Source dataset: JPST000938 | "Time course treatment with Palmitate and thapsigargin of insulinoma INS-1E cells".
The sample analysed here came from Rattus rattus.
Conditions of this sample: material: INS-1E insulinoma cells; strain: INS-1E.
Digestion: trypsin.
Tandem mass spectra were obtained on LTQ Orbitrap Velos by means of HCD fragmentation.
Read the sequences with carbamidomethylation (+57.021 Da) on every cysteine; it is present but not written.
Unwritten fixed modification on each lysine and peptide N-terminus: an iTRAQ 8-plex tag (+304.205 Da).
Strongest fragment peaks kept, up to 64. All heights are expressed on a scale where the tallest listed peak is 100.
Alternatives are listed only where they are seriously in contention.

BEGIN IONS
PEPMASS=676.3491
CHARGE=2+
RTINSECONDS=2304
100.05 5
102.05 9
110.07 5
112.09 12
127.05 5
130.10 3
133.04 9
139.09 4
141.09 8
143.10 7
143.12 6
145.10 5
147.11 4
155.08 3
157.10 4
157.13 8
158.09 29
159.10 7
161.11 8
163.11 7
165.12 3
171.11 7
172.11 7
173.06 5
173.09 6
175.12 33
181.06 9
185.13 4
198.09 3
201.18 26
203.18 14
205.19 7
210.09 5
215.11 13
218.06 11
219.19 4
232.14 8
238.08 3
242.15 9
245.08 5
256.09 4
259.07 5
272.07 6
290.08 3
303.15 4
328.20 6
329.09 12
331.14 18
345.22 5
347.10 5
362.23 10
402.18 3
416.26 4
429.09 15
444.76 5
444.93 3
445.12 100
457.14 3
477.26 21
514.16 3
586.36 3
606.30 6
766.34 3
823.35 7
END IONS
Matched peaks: y1 at 175.12, y1-NH3 at 158.09, b2 at 477.26, internal-CGL at 331.14, y2-NH3 at 215.11, internal-ECG-H2O at 329.09, R-NH3 immonium at 112.09, b1 at 362.23, C(cam) immonium at 133.04, internal-GLA at 242.15, E immonium at 102.05, y2 at 232.14, b5 at 823.35, b3 at 606.30, y3-NH3 at 328.20, y3 at 345.22, internal-ECG at 347.10, y4 at 416.26, b4 at 766.34, y6 at 586.36, internal-CGLA at 402.18
Suggested sequence: GDECGLALGR (near certain, 99%)
Modified residues: only the fixed ones; Precursor mass error: -2.4 ppm; Share of listed intensity explained: 39%; Protein: Delta-1-pyrroline-5-carboxylate synthase (Aldh18a1, A0A8I6AAN3); Position in protein: 85-94